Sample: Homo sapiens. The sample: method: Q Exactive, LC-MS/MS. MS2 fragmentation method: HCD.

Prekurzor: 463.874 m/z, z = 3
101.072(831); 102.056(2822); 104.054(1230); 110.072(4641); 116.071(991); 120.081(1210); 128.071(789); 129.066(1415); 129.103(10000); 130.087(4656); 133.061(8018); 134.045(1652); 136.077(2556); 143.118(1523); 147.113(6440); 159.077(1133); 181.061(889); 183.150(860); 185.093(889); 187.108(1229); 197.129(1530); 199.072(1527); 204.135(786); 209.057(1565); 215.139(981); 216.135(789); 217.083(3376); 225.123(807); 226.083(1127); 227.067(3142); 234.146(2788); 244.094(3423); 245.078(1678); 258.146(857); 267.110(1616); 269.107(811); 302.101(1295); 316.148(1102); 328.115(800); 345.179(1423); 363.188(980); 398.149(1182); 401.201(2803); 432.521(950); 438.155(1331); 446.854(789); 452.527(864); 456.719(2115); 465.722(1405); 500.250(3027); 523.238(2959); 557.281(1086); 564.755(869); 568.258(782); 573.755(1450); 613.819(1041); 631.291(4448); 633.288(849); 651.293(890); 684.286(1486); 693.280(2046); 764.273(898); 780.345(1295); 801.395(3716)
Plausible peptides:
  DQTN[+0.9840]EGIMHESK - confident, 98%
Molecular formula: C55H88N16O24S | Bond coverage: 9 of 11 | From protein: Carbamoyl-phosphate synthase [ammonia], mitochondrial (CPS1, P31327) | Location: 358-369 | Taxon: Homo sapiens | Observed mass: 1388.600 Da | Order not shown by the fragments: D1-Q2, G6-I7
Fragment assignments: imm(Q) (101.072); imm(E) (102.056); imm(M) (104.054); imm(H) (110.072); y1-H2O (129.103); y1-NH3 (130.087); y1 (147.113); TN[+0.9840]-H2O internal (199.072); y2-H2O (216.135); TN[+0.9840] internal (217.083); b2-H2O (226.083); b2-NH3 (227.067); y2 (234.146); b2 (244.094); N[+0.9840]E internal (245.078); HE internal (267.110); MH internal (269.107); N[+0.9840]EG internal (302.101); y5++ (316.148); b3-NH3 (328.115); y3-H2O (345.179); y3 (363.188); MHE internal (398.149); y7++ (401.201); y8-H2O++ (456.719); y8++ (465.722); y4 (500.250); y9++ (523.238); y10-H2O++ (564.755); y10++ (573.755); y5 (631.291); y7 (801.395)